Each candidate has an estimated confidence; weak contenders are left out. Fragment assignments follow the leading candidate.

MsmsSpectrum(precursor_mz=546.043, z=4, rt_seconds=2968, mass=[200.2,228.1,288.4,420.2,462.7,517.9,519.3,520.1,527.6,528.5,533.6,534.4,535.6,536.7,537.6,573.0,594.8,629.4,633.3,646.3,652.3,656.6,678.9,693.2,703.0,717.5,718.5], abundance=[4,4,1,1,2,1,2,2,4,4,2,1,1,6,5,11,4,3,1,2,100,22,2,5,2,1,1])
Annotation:
200.2 a2+
519.3 b10++
573.0 y10++
629.4 y11++
652.3 y18+++
Candidate: NIGDKAPEVLGINEKGEEIR (90%)
Modifications: none | Molecular formula: C93H157N27O33 | Matched intensity: 62% | Cleavages seen: 3 of 19 | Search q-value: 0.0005 | Stretches of unproven order: N1-I2, G3-V9, G11-R20

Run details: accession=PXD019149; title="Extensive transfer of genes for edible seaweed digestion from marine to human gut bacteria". Source organism: Bacteroides thetaiotaomicron. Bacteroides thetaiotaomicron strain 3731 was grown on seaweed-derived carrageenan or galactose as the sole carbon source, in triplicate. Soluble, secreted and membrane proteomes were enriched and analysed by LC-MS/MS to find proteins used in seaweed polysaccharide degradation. Recorded for this sample: strain: 3731. The proteins underwent trypsin digestion. Measured on LTQ Orbitrap Classic (CID). The fragment scans are low resolution (about ±0.5 m/z).